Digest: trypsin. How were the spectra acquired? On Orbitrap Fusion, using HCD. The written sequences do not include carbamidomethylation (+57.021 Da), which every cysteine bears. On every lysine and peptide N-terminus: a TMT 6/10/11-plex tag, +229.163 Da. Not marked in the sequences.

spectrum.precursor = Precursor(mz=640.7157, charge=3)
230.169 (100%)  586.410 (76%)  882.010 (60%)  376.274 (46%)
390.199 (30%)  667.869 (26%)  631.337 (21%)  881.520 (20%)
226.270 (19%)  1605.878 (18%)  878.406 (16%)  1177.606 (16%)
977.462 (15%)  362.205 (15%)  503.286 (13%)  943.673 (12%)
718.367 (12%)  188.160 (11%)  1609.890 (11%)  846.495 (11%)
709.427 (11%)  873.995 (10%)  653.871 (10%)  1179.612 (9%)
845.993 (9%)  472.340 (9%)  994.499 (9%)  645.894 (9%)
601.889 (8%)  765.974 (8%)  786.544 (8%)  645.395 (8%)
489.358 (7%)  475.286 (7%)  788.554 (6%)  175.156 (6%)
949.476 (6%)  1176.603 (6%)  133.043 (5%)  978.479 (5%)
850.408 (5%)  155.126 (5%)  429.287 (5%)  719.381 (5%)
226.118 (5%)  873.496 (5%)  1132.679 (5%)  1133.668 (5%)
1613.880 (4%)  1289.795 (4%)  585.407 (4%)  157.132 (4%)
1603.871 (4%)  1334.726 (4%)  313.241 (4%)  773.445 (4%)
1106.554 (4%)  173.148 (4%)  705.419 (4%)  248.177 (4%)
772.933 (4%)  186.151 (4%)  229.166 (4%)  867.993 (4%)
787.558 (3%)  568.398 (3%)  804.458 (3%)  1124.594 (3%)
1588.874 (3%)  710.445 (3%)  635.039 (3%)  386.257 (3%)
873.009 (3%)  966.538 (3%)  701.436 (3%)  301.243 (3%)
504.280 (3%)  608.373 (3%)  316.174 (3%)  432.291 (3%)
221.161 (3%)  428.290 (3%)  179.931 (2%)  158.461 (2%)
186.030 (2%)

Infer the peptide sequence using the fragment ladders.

Given a precursor m/z of 640.7157 and a charge of 3+, the neutral mass equals 1919.125 Da.

y series | from C-terminus | start H2O + H+ (19.018):
y1 376.274: +357.256 = K(+229.16)
y2 489.358: +113.084 = L/I
y3 586.410: +97.052 = P
y4 943.673: +357.263 = K(+229.16)
y ion 1289.795: +346.122 = possibly C(+57.02) + W (order not shown)
Mass difference, last y ion to MH+: 630.34 = an open gap

Here is the b series, read from the N-terminus and starting from a proton (1.007):
b1 390.199: +389.192 = C(+57.02) with the terminal +229.16
b2 503.286: +113.087 = L/I
b3 631.337: +128.051 = Q
b4 718.367: +87.030 = S
b5 878.406: +160.039 = C(+57.02)
b6 977.462: +99.056 = V
b7 1334.726: +357.264 = K(+229.16)
Subtract the last b ion from the whole peptide (MH+, less water): 567.40 = an open gap

The matching peptide is CLQSCVKPLK; 1919.130 Da is its calculated mass. The ladders do not distinguish L from I.

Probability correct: 99%
Peak annotations: 133.04 immonium C(cam) | 230.17 intact tag | 362.21 a1 | 376.27 y1 | 390.20 b1 | 472.34 y4(2+) | 475.29 a2 | 489.36 y2 | 503.29 b2 | 568.40 y3-H2O | 586.41 y3 | 601.89 y6(2+) | 631.34 b3 | 635.04 precursor-NH3(3+) | 645.40 y7(2+) | 645.89 y7(2+)+i | 667.87 b7(2+) | 709.43 y8(2+) | 718.37 b4 | 765.97 y9(2+) | 772.93 b9(2+) | 850.41 a5 | 878.41 b5 | 943.67 y4 | 949.48 a6 | 977.46 b6 | 1289.80 y7 | 1334.73 b7